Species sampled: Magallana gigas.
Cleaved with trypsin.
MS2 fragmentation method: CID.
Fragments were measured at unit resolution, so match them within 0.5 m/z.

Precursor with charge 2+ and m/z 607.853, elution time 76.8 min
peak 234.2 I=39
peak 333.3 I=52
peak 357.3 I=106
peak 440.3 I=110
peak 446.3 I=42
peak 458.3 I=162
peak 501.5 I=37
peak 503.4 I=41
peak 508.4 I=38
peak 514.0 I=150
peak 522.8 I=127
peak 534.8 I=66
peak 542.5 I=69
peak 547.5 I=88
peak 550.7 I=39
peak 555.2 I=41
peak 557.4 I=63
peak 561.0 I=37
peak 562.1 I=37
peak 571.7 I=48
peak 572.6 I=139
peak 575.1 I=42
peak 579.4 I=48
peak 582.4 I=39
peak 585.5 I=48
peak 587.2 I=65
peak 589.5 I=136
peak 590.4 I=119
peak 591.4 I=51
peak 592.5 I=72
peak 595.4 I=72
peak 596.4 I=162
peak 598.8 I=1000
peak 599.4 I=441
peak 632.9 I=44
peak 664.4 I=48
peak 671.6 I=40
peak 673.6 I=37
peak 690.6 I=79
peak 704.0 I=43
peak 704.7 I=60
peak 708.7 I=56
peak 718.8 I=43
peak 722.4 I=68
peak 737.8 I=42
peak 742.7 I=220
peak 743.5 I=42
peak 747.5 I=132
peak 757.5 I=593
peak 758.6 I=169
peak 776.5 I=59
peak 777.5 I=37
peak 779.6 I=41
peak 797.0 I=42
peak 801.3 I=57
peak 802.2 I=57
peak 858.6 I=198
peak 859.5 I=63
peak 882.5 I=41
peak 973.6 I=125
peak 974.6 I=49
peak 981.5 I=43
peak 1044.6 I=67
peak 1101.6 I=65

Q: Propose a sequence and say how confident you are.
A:
- LGADTPITIVSK 0.99

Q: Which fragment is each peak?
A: 234.2 (y2), 333.3 (y3), 357.3 (b4), 440.3 (b5-H2O), 446.3 (y4), 458.3 (b5), 514.0 (y10-H2O++), 522.8 (y10++), 547.5 (y5), 598.8 (precursor-H2O++), 757.5 (y7), 758.6 (y7 iso1), 858.6 (y8), 859.5 (y8 iso1), 882.5 (b9), 973.6 (y9), 974.6 (y9 iso1), 981.5 (b10), 1044.6 (y10), 1101.6 (y11)

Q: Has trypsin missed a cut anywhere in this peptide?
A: Count: 0.